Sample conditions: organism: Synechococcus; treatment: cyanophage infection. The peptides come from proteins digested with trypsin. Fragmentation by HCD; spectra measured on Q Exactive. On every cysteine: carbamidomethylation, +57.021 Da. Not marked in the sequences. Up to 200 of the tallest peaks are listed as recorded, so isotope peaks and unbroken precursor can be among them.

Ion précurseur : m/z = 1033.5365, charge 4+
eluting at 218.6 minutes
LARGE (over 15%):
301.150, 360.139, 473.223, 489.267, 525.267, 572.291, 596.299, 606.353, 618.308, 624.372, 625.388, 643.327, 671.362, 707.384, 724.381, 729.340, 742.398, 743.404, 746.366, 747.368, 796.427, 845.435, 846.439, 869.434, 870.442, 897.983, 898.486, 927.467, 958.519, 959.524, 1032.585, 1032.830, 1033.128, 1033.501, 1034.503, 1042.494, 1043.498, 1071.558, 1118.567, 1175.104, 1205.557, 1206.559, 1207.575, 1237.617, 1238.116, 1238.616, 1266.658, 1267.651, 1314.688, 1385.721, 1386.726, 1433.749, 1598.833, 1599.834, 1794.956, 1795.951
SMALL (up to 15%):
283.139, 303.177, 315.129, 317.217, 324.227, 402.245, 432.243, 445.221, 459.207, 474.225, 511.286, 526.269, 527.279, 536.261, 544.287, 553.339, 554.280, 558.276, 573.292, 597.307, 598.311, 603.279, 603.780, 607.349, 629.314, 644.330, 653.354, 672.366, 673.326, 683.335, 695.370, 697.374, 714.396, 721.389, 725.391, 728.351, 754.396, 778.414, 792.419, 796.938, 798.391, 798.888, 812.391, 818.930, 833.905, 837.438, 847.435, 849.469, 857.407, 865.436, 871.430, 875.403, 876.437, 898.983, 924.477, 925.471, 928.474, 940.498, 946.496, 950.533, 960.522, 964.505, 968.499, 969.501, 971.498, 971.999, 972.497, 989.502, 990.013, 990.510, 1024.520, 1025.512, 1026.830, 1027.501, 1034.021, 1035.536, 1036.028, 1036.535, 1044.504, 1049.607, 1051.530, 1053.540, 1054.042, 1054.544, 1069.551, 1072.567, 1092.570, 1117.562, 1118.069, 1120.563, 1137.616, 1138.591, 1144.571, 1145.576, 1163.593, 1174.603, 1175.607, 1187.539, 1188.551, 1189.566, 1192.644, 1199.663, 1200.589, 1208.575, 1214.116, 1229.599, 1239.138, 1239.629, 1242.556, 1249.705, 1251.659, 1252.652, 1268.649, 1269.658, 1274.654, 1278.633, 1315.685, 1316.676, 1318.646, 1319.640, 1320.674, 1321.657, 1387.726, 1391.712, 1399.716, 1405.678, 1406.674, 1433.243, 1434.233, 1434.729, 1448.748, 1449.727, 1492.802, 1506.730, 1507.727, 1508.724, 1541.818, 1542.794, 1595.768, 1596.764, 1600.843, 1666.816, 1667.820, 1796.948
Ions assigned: 317.217 is y3, 432.243 is y4, 489.267 is y5, 618.308 is y6, 746.366 is y7, 845.435 is y8, 958.519 is y9, 1199.663 is y11, 1314.688 is y12, 1385.721 is y13, 1541.818 is y15, 1598.833 is y16, 1794.956 is y18, 897.983 is y18++, 971.498 is y19++, 1035.536 is y20++, 1433.243 is y28++, 360.139 is b3, 473.223 is b4, 572.291 is b5, 671.362 is b6, 742.398 is b7, 1137.616 is b11, 1266.658 is b12, 728.351 is y7-H2O, 729.340 is y7-NH3, 554.280 is b5-H2O, 653.354 is b6-H2O, 724.381 is b7-H2O, 283.139 is int. PGQ, 315.129 is int. ADQ, 525.267 is int. PGQLE, 474.225 is b4 iso1, 526.269 is int. PGQLE iso1, 573.292 is b5 iso1, 672.366 is b6 iso1, 725.391 is b7-H2O iso1, 743.404 is b7 iso1, 747.368 is y7 iso1, 846.439 is y8 iso1, 847.435 is y8 iso2, 898.486 is y18++ iso1, 898.983 is y18++ iso2, 959.524 is y9 iso1, 960.522 is y9 iso2, 971.999 is y19++ iso1, 972.497 is y19++ iso2, 1267.651 is b12 iso1, 1268.649 is b12 iso2, 1269.658 is b12 iso3, 1315.685 is y12 iso1, 1386.726 is y13 iso1, 1387.726 is y13 iso2, 1433.749 is y28++ iso1, 1599.834 is y16 iso1, 1600.843 is y16 iso2, 1795.951 is y18 iso1, 1796.948 is y18 iso2
Matches:
1. TEEIVVAPGQLEPVGSVQDIQM(+15.99)PVGGVADQILVQEGDAVK [0.99]
Modified residues: oxidation on M22; Molecular formula: C179H296N46O63S; Calculated mass: 4130.1093 Da; Backbone bonds with an ion: 22 of 39; Precursor neutral mass: 4130.117 Da; Order not fixed by the main ion series: T1-E3, P8-L11, P13-I20, P23-V24, G26-V27, Q30-I31, A38-K40